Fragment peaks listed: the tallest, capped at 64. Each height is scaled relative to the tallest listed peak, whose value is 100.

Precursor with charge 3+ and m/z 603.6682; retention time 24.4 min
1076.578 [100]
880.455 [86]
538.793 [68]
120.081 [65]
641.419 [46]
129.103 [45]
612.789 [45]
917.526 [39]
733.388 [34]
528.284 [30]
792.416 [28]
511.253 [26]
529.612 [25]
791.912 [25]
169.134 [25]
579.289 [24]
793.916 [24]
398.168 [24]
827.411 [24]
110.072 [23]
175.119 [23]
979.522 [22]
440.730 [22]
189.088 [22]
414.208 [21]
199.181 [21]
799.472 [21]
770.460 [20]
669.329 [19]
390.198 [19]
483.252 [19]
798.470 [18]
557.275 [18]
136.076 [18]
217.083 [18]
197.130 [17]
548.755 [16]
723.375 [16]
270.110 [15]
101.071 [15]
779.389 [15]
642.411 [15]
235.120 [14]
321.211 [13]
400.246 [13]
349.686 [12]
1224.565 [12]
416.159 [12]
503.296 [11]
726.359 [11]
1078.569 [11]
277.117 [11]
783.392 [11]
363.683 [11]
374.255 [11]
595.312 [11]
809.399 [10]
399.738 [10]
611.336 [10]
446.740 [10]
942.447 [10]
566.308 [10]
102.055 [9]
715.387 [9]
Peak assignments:
- y5, 641.42
- y5++, 321.21
- y6 +E, 770.46
- y7 +F, 917.53
- y11++, 715.39
- y12++ +H(+15.99), 791.91
- b6, 779.39
- b6++, 390.20
- b7++ +L, 446.74
- y1-H2O, 129.10
- a2, 199.18
- internal-H(+15.99)DF, 416.16
- imm Q, 101.07
- imm E, 102.06
- imm H, 110.07
- imm F, 120.08
- y12++ isotope, 792.42
Suggested sequence: LLH(+15.99)DFHLFEPIRQK, 30%; LLHDFH(+15.99)LFEPIRQK, 5%
Same sequence; the site is what is uncertain.
Precursor neutral mass: 1807.983 Da

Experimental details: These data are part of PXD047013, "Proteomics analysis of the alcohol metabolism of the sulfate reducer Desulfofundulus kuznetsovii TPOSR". Organism of origin: Desulfofundulus sp. TPOSR. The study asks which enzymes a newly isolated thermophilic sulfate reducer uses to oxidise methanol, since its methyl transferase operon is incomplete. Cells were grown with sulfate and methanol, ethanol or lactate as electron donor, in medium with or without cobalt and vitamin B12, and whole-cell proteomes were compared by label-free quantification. Conditions of this sample: strain: TPOSR (DSM 110707); genome: GCF_011393055.1; material: cells; treatment: lactate (20 mM) as electron donor; time: mid-exponential phase. Enzyme used for proteolysis: trypsin. MS instrument: Orbitrap Exploris 480 | fragmentation: HCD.